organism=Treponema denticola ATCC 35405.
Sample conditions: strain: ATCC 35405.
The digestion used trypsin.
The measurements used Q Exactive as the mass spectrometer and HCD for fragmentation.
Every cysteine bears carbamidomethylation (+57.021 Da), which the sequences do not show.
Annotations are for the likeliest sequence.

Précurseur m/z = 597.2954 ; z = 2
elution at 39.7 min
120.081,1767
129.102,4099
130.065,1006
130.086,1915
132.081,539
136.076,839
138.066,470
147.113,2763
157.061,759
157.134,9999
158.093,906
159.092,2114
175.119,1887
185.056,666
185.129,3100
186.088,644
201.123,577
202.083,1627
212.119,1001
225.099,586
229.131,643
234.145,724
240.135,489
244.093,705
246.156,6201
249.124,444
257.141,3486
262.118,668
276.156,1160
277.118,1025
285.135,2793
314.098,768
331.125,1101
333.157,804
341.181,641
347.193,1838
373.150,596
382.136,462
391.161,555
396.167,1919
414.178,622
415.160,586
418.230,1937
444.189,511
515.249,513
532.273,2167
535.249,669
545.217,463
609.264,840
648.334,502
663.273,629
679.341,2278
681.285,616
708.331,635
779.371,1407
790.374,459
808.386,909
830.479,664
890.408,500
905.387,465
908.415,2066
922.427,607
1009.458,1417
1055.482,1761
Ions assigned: y1+ +K = 147.113; y2+ +E = 276.156; y3+ +A = 347.193; y4+ +A = 418.230; y5+ +N = 532.273; y6+ +F = 679.341; y7+ +E = 808.386; y8+ +N = 922.427; y9+ +S = 1009.458; b2+ +AL = 185.129; b5+ +SNE = 515.249; y1-H2O+ = 129.102; y1-NH3+ = 130.086; y7-H2O+ = 790.374; a2+ = 157.134; int(SNE) = 331.125; int(FNA) = 333.157; int(NEF-H2O) = 373.150; int(NEF) = 391.161; Imm-F = 120.081
Match: ALSNEFNAAEK
Chance of being right: 0.99
Mods: none | Elemental formula: C51H80N14O19 | Calculated mass: 1192.5724 Da | Error: +3.2 ppm | Species: Treponema denticola